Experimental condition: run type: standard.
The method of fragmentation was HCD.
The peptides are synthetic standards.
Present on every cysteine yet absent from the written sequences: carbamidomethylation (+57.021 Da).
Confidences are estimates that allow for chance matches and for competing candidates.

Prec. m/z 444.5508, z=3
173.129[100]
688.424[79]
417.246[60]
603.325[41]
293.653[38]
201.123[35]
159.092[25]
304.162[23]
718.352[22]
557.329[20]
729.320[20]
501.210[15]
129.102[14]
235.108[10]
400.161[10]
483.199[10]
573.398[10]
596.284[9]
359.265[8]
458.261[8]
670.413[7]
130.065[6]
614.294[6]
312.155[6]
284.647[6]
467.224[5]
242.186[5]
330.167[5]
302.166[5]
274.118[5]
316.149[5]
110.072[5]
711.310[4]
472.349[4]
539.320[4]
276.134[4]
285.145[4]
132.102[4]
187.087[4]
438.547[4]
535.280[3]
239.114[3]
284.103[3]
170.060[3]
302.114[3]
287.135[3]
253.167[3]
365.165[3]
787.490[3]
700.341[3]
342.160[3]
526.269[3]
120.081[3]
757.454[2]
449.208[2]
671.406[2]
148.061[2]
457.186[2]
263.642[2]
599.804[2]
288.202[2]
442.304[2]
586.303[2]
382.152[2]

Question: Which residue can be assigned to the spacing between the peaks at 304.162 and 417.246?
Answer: That is a gap of 113.084, so it matches leucine or isoleucine (L/I) (residue mass 113.084).

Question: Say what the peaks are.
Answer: 148.061 y1+; 304.162 y2+; 417.246 y3+; 603.325 y4+; 302.166 y4++; 718.352 y5+; 535.280 y8++; 400.161 b3+; 501.210 b4+; 614.294 b5+; 729.320 b6+; 365.165 b6++; 287.135 y2-NH3+; 586.303 y4-NH3+; 293.653 y4-NH3++; 700.341 y5-H2O+; 526.269 y8-H2O++; 599.804 y9-H2O++; 382.152 b3-H2O+; 483.199 b4-H2O+; 596.284 b5-H2O+; 711.310 b6-H2O+; 235.108 a2+; 438.547 prec-H2O+++; 239.114 int HT; 274.118 int DW-CO; 302.114 int DW; 312.155 int TID-H2O; 330.167 int TID; 467.224 int HTID; 110.072 immonium H; 120.081 immonium F; 159.092 immonium W

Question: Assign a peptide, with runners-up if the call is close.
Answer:
1) DFHTIDWLRE: 0.99